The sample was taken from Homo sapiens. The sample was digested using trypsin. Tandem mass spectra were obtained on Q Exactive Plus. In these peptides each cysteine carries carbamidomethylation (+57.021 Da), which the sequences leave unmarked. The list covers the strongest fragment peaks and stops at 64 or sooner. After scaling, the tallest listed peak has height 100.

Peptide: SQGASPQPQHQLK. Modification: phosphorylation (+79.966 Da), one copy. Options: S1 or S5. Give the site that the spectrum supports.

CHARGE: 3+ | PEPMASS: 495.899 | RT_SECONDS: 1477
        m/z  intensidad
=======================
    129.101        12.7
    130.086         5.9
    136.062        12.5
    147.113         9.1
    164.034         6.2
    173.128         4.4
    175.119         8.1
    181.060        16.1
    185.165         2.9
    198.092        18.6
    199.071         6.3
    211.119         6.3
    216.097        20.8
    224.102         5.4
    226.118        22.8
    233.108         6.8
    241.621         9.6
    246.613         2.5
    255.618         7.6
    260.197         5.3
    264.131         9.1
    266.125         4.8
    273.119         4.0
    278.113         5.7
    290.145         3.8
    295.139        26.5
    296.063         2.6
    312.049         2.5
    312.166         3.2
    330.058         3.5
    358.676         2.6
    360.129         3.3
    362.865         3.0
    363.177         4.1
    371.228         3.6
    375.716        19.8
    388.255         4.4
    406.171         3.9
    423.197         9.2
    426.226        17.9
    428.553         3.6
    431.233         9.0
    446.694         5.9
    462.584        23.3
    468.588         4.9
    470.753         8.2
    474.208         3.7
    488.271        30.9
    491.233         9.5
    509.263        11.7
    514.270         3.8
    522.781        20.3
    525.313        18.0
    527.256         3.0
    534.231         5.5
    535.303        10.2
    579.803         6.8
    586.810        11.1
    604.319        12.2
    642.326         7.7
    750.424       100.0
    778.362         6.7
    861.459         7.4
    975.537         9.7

The signal assigned to b2 at 216.097 and b3 at 273.119 is compatible with S5 and not with S1. Modified at S5: SQGAS(+79.97)PQPQHQLK.

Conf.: secure
Assignments: 129.101 -> y1-H2O; 130.086 -> y1-NH3; 147.113 -> y1; 199.071 -> b2-NH3; 216.097 -> b2; 226.118 -> internal-PQ; 260.197 -> y2; 266.125 -> internal-QH; 273.119 -> b3; 296.063 -> internal-GAS(+79.97); 363.177 -> internal-PQH; 371.228 -> y3-NH3; 375.716 -> y6++; 388.255 -> y3; 431.233 -> y7-NH3++; 488.271 -> y8++; 491.233 -> internal-QPQH; 522.781 -> y9-H3PO4++; 525.313 -> y4; 586.810 -> y11-H3PO4++; 604.319 -> internal-PQHQL; 750.424 -> y6; 861.459 -> y7-NH3; 975.537 -> y8